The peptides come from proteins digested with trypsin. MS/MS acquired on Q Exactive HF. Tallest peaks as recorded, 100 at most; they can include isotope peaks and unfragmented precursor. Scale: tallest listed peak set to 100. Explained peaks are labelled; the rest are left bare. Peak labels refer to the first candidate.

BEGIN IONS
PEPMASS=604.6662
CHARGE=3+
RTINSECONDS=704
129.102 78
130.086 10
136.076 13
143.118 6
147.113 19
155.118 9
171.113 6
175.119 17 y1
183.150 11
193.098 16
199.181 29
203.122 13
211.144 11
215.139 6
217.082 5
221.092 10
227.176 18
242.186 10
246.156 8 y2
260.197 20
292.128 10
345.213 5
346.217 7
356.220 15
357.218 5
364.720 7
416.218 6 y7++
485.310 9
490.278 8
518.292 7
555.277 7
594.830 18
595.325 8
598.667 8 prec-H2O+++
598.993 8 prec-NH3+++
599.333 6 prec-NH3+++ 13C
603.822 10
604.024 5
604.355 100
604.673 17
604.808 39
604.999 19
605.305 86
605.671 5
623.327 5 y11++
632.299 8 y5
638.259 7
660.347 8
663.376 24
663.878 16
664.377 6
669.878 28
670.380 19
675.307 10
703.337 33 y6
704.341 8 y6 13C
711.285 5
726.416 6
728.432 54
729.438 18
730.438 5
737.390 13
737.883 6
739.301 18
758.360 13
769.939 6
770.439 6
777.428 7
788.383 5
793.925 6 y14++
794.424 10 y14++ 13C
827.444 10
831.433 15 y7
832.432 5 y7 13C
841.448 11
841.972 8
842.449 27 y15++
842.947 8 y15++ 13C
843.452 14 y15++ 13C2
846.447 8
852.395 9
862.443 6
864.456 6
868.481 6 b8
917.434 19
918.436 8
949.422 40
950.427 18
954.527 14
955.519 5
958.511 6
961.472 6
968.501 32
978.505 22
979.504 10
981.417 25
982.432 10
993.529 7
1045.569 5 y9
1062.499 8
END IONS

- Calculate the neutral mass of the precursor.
  Taking the proton mass 1.00728 off the m/z and then multiplying by 3 gives 1810.977 Da.

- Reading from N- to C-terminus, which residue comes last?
  Arginine, R.

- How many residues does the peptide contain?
  It contains 16 residues.

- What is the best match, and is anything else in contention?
  KPIIDEATLKAQEEAR
ID confidence: very high